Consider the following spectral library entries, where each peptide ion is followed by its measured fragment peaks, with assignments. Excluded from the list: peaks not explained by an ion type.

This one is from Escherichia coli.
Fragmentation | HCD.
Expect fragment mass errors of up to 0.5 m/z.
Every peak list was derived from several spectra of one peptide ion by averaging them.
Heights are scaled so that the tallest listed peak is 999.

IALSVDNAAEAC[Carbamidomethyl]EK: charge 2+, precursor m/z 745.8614
367.4 (283) "b4-H2O"
385.2 (172) "b4"
436.3 (289) "y3"
507.2 (312) "y4"
581.3 (151) "b6-H2O"
636.3 (246) "y5"
689.7 (497) "y13++"
707.4 (369) "y6"
708.3 (176) "y6 isotope"
778.3 (207) "y7"
892.4 (345) "y8"
984.6 (154) "b10"
1007.5 (999) "y9"
1008.5 (378) "y9 isotope"
1106.6 (421) "y10"
1193.6 (772) "y11"
1194.5 (261) "y11 isotope"
1306.7 (251) "y12"
Confidence: 0.99